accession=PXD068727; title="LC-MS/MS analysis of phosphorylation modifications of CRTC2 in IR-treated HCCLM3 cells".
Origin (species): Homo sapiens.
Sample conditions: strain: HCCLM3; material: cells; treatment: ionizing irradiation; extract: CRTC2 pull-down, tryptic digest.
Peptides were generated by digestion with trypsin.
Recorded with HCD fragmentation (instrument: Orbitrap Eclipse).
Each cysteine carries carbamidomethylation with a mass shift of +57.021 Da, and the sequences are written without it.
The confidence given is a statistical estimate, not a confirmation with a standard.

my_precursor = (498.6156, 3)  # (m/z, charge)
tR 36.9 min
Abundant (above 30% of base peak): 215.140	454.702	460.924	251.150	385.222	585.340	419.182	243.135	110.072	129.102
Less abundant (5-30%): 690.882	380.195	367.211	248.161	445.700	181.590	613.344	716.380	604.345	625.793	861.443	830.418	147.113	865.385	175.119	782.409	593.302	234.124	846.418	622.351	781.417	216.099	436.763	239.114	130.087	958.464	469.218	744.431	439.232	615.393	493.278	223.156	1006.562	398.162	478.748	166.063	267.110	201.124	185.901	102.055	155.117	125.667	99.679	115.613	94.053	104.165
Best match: LHELEKENLQLK (0.99)
Mods: none
Precursor mass error: +0.0 ppm
Bond coverage: 8 of 11
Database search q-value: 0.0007
From protein: Girdin (CCDC88A, Q3V6T2)
Position in protein: 377-388
Organism: Homo sapiens
Residues the ladder does not order: N8-L11
Fragment annotation: 102.055 immonium E | 110.072 immonium H | 129.102 y1-18 | 130.087 y1-17 | 147.113 y1 | 223.156 a2 | 251.150 b2 | 380.195 b3 | 436.763 y7(2+) | 460.924 y11(3+) | 493.278 b4 | 613.344 y10-18(2+) | 615.393 y5 | 622.351 y10(2+) | 690.882 y11(2+) | 744.431 y6 | 861.443 b7-18
Likely co-fragmented peptide: LESGM[Oxidation]QNMSIHTK (3+), giving 243.135 b2 | 248.161 y2 | 385.222 y3 | 585.340 y5 | 716.380 y6 | 830.418 y7